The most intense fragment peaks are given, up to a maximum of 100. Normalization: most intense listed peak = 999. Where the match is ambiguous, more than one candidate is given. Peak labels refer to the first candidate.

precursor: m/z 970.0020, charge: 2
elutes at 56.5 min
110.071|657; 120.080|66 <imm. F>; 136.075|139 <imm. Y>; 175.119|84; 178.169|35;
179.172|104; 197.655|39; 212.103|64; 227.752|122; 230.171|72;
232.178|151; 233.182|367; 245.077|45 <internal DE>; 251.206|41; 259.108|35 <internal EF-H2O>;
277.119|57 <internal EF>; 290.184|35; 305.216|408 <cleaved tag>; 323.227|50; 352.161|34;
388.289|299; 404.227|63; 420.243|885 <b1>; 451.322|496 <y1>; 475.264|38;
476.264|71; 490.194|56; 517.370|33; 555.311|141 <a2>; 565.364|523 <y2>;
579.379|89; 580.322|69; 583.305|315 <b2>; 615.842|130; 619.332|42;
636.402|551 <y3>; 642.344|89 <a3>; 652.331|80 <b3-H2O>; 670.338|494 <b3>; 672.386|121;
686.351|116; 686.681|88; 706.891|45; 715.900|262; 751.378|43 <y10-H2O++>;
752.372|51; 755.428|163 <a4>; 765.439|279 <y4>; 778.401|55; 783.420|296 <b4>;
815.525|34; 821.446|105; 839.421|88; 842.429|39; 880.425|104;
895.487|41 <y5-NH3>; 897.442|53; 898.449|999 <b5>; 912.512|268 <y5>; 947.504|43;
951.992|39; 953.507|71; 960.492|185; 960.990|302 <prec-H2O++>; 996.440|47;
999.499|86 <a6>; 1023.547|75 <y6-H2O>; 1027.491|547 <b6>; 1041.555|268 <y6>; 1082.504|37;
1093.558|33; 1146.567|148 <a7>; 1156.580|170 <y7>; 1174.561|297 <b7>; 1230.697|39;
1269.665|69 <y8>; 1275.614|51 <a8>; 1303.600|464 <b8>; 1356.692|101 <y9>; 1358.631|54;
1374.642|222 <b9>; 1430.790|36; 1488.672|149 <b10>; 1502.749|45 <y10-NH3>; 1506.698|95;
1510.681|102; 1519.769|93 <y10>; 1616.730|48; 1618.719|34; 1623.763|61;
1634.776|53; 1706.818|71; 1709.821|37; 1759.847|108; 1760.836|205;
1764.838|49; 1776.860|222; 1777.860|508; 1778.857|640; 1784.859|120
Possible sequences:
1) (+304.21)-DYSLDEFEANK(+304.21) [99%]
PTMs: a TMTpro tag on the N-terminus and a TMTpro tag on K11
Formula: C74[13C]14H133N15[15N]4O29
Theoretical neutral mass: 1937.9868 Da
Matched intensity: 58%
Backbone bonds with an ion: 10 of 10
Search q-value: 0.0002
Protein match: Myoferlin (MYOF, Q9NZM1)
Residues: 1704-1714
Taxon: Homo sapiens
Measured neutral mass: 1937.989 Da
Stretches of unproven order: none

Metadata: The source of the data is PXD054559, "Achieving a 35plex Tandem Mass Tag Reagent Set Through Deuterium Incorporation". Material from Homo sapiens was analysed. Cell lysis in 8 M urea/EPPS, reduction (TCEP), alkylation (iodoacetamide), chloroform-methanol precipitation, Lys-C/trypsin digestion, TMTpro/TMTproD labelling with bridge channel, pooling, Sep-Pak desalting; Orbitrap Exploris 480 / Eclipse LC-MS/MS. Protein cleavage by trypsin. Fragmentation | HCD.